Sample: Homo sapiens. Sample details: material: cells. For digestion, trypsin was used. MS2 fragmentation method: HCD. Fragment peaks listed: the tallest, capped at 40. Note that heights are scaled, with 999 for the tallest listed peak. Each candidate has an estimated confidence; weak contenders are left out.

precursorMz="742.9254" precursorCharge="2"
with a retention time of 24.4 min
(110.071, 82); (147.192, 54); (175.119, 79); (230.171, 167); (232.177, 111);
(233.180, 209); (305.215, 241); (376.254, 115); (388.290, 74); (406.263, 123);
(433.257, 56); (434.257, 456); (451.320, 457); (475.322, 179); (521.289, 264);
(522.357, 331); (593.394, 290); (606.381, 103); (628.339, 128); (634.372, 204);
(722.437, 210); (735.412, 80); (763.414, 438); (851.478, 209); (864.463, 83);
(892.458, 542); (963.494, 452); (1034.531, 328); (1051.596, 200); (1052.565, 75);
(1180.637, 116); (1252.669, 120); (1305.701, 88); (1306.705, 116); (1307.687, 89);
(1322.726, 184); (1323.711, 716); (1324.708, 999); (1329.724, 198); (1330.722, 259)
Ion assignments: 305.215 intact tag, 406.263 a(1), 434.257 b(1), 451.320 y(1), 521.289 b(2), 522.357 y(2), 593.394 y(3), 606.381 a(3), 634.372 b(3), 722.437 y(4), 763.414 b(4), 851.478 y(5), 864.463 a(5), 892.458 b(5), 963.494 b(6), 1034.531 b(7), 1051.596 y(7)
Interpretation: (+304.21)-ESLEEAAK(+304.21), 0.99
Calculated mass: 1483.8379 Da
Bond coverage: 7 of 7
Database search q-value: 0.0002
Source protein: Transcription factor 7-like 2 (TCF7L2, Q9NQB0)
Residues: 81-88
Neutral mass: 1483.836 Da